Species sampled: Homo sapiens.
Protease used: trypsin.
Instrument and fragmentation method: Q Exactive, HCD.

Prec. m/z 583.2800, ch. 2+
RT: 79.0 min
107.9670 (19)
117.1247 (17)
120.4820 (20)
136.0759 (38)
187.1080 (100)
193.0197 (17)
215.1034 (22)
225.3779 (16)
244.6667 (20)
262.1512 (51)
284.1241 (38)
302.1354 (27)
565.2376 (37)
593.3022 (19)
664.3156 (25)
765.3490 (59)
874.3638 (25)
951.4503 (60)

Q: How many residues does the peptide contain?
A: Number of residues: 11.

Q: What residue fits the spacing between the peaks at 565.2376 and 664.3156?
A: The difference is 99.0780, which corresponds to valine (V), residue mass 99.0684.

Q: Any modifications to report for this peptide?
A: No reportable modification.

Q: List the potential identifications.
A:
1) DVSVTVGMDSR [very high, 99%]

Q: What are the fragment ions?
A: {"y2": 262.1512, "y5": 565.2376, "y6": 664.3156, "y7": 765.3490, "y9": 951.4503, "b2": 215.1034, "b3": 302.1354, "b3-H2O": 284.1241, "a2": 187.1080}

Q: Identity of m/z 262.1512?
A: It is y2 at m/z 262.1512: the last 2 residues (SR), charge 1+.